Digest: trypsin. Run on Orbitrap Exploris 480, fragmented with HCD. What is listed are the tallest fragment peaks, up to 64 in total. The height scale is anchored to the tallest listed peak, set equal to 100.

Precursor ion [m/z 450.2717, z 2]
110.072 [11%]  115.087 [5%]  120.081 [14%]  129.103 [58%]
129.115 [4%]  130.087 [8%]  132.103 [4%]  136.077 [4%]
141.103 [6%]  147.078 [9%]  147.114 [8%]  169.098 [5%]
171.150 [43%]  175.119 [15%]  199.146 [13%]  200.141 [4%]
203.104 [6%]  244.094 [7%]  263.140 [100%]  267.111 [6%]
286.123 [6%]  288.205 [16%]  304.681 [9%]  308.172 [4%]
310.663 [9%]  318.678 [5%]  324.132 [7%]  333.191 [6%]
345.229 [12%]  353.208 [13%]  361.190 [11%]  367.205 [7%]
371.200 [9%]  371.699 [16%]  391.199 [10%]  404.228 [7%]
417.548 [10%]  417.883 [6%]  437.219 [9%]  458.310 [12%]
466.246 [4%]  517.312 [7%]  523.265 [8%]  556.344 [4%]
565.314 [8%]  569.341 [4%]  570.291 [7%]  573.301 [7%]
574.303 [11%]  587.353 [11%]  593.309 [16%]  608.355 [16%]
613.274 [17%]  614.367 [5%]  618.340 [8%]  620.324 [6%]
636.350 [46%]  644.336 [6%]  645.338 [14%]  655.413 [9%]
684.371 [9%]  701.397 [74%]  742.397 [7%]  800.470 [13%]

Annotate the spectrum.
immonium R (129.12), a2 (171.15), y1 (175.12), b2 (199.15), y3 (345.23), y4 (458.31), y5-H2O (569.34), y5 (587.35), y6-NH3 (684.37), y6 (701.40), y7 (800.47)

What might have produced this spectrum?
VVNEILGR
Chance of being right: 99%